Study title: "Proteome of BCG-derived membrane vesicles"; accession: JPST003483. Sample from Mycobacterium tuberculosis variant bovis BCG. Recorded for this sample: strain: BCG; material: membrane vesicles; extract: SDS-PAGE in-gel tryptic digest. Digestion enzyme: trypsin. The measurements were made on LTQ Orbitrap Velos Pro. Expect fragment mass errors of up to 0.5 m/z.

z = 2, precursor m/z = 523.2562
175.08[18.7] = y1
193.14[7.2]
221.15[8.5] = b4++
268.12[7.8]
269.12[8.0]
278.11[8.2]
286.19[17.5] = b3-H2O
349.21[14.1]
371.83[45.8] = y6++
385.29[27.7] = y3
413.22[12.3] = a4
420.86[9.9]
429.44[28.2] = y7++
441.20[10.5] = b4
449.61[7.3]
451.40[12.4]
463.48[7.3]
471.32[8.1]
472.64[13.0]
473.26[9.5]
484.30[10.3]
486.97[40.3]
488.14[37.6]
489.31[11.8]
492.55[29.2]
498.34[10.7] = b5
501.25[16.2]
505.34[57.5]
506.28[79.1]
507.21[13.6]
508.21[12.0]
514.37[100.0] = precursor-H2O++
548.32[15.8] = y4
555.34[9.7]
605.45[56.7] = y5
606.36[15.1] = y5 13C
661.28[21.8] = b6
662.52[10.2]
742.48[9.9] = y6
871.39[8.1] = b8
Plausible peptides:
#1 TSDHGYPIR [99%]
Molecular formula: C45H68N14O15 | Calculated mass: 1044.4989 Da | Share of listed intensity explained: 48% | Bonds covered: 6 of 8 | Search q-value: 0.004 | Protein match: Type 1 encapsulin shell protein (enc, I6WZG6) | Residues: 184-192 | Species: Mycobacterium tuberculosis | Neutral mass: 1044.498 Da | Cleavage: one end was not made by the enzyme | Stretches of unproven order: T1-S2, P7-I8